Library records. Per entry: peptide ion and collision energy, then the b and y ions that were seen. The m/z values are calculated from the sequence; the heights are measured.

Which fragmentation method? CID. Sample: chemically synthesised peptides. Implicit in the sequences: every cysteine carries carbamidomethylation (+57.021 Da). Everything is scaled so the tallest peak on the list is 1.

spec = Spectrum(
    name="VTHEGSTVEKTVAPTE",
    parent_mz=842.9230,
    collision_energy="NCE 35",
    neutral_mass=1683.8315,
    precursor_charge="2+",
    MZ=[249.108, 338.182, 346.161, 417.198, 467.225, 524.246, 611.278, 617.314, 634.828, 670.346, 712.326, 718.873, 742.865, 745.409, 769.396, 793.389, 811.394, 874.452, 940.437, 973.520, 1068.532, 1074.568, 1161.600, 1169.580, 1218.621, 1268.648, 1339.685, 1347.664],
    rel_int=[0.03, 0.01, 0.33, 0.15, 0.05, 0.02, 0.04, 0.02, 0.03, 0.12, 0.06, 0.08, 0.19, 0.07, 0.23, 0.09, 0.18, 0.12, 0.10, 0.05, 0.08, 0.06, 0.03, 0.02, 0.11, 0.32, 1.00, 0.05],
    ann=["y2", "b3", "y3", "y4", "b4", "b5", "b6", "y6", "b12 2+", "b13 2+", "b7", "b14 2+", "y14 2+", "y7", "b15 2+", "y15 2+", "b8", "y8", "b9", "y9", "b10", "y10", "y11", "b11", "y12", "b12", "b13", "y13"]
)

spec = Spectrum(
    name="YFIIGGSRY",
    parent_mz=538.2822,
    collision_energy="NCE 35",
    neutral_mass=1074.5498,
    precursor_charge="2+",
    MZ=[182.081, 311.139, 338.182, 383.216, 424.223, 425.214, 447.745, 456.751, 482.236, 594.329, 651.350, 652.341, 738.382, 765.425, 894.483, 912.494],
    rel_int=[0.16, 0.84, 0.07, 0.08, 1.00, 0.25, 0.42, 0.13, 0.59, 0.18, 0.04, 0.96, 0.01, 0.78, 0.27, 0.03],
    ann=["y1", "b2", "y2", "y7 2+", "b3", "y3", "b8 2+", "y8 2+", "y4", "b5", "b6", "y6", "b7", "y7", "b8", "y8"]
)

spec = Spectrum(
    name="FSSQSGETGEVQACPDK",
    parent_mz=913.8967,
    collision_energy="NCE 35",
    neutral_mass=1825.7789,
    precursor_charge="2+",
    MZ=[322.140, 359.193, 450.198, 502.229, 519.223, 537.230, 552.753, 590.260, 594.252, 617.274, 645.785, 718.319, 723.294, 753.330, 796.846, 817.387, 881.364, 946.430, 1003.451, 1010.406, 1104.499, 1109.475, 1233.542, 1237.533, 1290.563, 1308.570, 1377.595, 1468.601, 1680.681],
    rel_int=[0.11, 0.29, 0.14, 0.14, 0.37, 0.06, 0.23, 0.23, 0.06, 0.74, 0.11, 0.29, 0.11, 0.17, 0.83, 0.94, 0.31, 0.17, 0.77, 0.11, 1.00, 0.20, 0.34, 0.06, 0.20, 0.46, 0.74, 0.66, 0.11],
    ann=["b3", "y3", "b4", "y9 2+", "y4", "b5", "y10 2+", "y5", "b6", "y11 2+", "y12 2+", "y6", "b7", "y14 2+", "y15 2+", "y7", "b9", "y8", "y9", "b10", "y10", "b11", "y11", "b12", "y12", "b13", "y13", "b14", "b16"]
)

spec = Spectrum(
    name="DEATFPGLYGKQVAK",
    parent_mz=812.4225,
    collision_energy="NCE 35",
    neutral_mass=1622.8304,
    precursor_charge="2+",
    MZ=[245.077, 316.114, 417.162, 445.277, 530.811, 564.230, 604.345, 630.393, 654.869, 690.388, 754.909, 793.457, 906.541, 963.562, 994.452, 1060.615, 1207.683, 1307.627, 1308.731, 1406.695, 1477.732],
    rel_int=[0.03, 0.04, 0.04, 0.02, 0.14, 0.02, 0.12, 0.07, 0.07, 0.15, 0.17, 0.11, 0.02, 0.06, 0.01, 1.00, 0.11, 0.02, 0.03, 0.04, 0.03],
    ann=["b2", "b3", "b4", "y4", "y10 2+", "b5", "y11 2+", "y6", "y12 2+", "y13 2+", "y14 2+", "y7", "y8", "y9", "b9", "y10", "y11", "b12", "y12", "b13", "b14"]
)

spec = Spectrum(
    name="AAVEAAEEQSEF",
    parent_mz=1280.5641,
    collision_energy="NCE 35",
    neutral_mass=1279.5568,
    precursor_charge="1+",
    MZ=[510.219, 513.267, 642.309, 768.305, 771.352, 839.342, 899.411, 910.379, 986.443, 1039.422, 1115.485, 1209.527],
    rel_int=[0.02, 0.11, 0.19, 0.06, 0.40, 0.10, 0.72, 0.02, 0.63, 0.02, 1.00, 0.04],
    ann=["y4", "b6", "b7", "y6", "b8", "y7", "b9", "y8", "b10", "y9", "b11", "y11"]
)

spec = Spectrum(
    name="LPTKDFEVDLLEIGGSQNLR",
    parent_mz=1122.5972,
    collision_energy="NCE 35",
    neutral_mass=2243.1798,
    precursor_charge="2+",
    MZ=[402.246, 440.287, 530.305, 543.799, 555.314, 600.341, 617.337, 657.854, 674.358, 700.869, 702.382, 707.388, 731.379, 757.411, 771.910, 785.922, 814.432, 831.425, 844.464, 845.444, 902.957, 921.978, 930.493, 967.005, 973.506, 978.999, 1017.529, 1035.541, 1045.520, 1066.055, 1086.590, 1158.604, 1199.674, 1271.688, 1314.701, 1400.731, 1413.770, 1513.815, 1542.812, 1570.836, 1627.858, 1689.881, 1714.890, 1804.908, 1842.948, 1933.003, 1956.991],
    rel_int=[0.03, 0.03, 0.05, 0.02, 0.11, 0.01, 0.09, 0.03, 0.24, 0.03, 0.08, 0.01, 0.95, 0.08, 0.03, 0.05, 0.02, 0.30, 0.79, 0.14, 0.05, 0.08, 0.45, 0.37, 0.95, 0.05, 0.35, 0.08, 0.68, 0.27, 0.73, 0.31, 1.00, 0.56, 0.79, 0.58, 0.54, 0.64, 0.24, 0.14, 0.06, 0.36, 0.06, 0.30, 0.02, 0.04, 0.03],
    ann=["y3", "b4", "y4", "y10 2+", "b5", "y11 2+", "y5", "y12 2+", "y6", "b12 2+", "b6", "y13 2+", "y7", "b13 2+", "y14 2+", "b14 2+", "b15 2+", "b7", "y8", "y15 2+", "y16 2+", "b17 2+", "b8", "y17 2+", "y9", "b18 2+", "y18 2+", "b19 2+", "b9", "y19 2+", "y10", "b10", "y11", "b11", "y12", "b12", "y13", "b13", "y14", "b14", "b15", "y15", "b16", "y16", "b17", "y17", "b18"]
)

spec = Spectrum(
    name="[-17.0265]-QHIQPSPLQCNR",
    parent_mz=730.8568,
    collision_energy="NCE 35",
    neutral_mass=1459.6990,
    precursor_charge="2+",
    MZ=[249.098, 362.182, 449.193, 486.240, 490.241, 550.269, 577.251, 674.326, 787.388, 874.420, 884.462, 971.473, 1012.521, 1099.531, 1212.615],
    rel_int=[0.19, 0.18, 0.04, 0.02, 0.39, 0.01, 0.05, 0.02, 0.15, 0.05, 0.03, 1.00, 0.03, 0.13, 0.02],
    ann=["b2", "b3", "y3", "y8 2+", "b4", "y9 2+", "y4", "b6", "y6", "y7", "b8", "y8", "b9", "y9", "y10"]
)

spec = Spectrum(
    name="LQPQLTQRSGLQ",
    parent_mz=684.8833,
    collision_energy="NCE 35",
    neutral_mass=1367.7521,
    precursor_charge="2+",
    MZ=[242.150, 339.203, 404.214, 555.307, 560.315, 564.312, 580.345, 611.849, 628.341, 789.421, 809.452, 902.505, 965.553, 1109.606, 1127.617, 1222.690],
    rel_int=[0.04, 0.01, 0.01, 0.08, 0.02, 1.00, 0.03, 0.09, 0.02, 0.04, 0.01, 0.03, 0.02, 0.01, 0.20, 0.01],
    ann=["b2", "b3", "y4", "b10 2+", "y5", "y10 2+", "b5", "b11 2+", "y11 2+", "y7", "b7", "y8", "b8", "b10", "y10", "b11"]
)

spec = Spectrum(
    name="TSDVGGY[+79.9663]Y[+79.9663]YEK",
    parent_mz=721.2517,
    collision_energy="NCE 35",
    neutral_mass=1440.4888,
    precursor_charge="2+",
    MZ=[276.155, 304.114, 403.182, 439.219, 460.204, 463.143, 491.653, 517.225, 520.164, 569.698, 627.212, 670.728, 682.248, 760.255, 925.278, 982.299, 1039.321, 1138.389, 1166.348, 1253.416, 1295.391],
    rel_int=[0.04, 0.16, 0.09, 0.03, 0.10, 0.01, 0.01, 0.05, 0.08, 0.11, 0.16, 0.05, 0.11, 0.02, 0.06, 0.30, 1.00, 0.12, 0.03, 0.06, 0.06],
    ann=["y2", "b3", "b4", "y3", "b5", "y5 2+", "y6 2+", "b6", "y7 2+", "y8 2+", "y9 2+", "y10 2+", "y4", "b7", "y5", "y6", "y7", "y8", "b9", "y9", "b10"]
)

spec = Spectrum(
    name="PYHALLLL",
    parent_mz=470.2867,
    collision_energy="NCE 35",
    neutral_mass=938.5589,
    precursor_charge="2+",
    MZ=[245.186, 340.229, 348.197, 358.270, 398.182, 404.739, 542.391, 582.303, 695.388, 808.472],
    rel_int=[0.26, 0.02, 0.17, 0.07, 0.04, 1.00, 0.01, 0.22, 0.73, 0.50],
    ann=["y2", "y6 2+", "b6 2+", "y3", "b3", "b7 2+", "y5", "b5", "b6", "b7"]
)

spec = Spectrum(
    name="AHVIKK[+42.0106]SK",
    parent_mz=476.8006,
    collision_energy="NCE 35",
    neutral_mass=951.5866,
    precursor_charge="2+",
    MZ=[147.113, 209.103, 234.145, 308.172, 372.753, 403.748, 404.250, 421.256, 441.282, 532.345, 549.351, 645.429, 719.456, 744.498, 806.488],
    rel_int=[0.04, 0.78, 0.03, 0.53, 0.02, 0.04, 0.17, 0.11, 0.37, 0.20, 0.04, 0.73, 0.04, 1.00, 0.11],
    ann=["y1", "b2", "y2", "b3", "y6 2+", "b7 2+", "y3", "b4", "y7 2+", "y4", "b5", "y5", "b6", "y6", "b7"]
)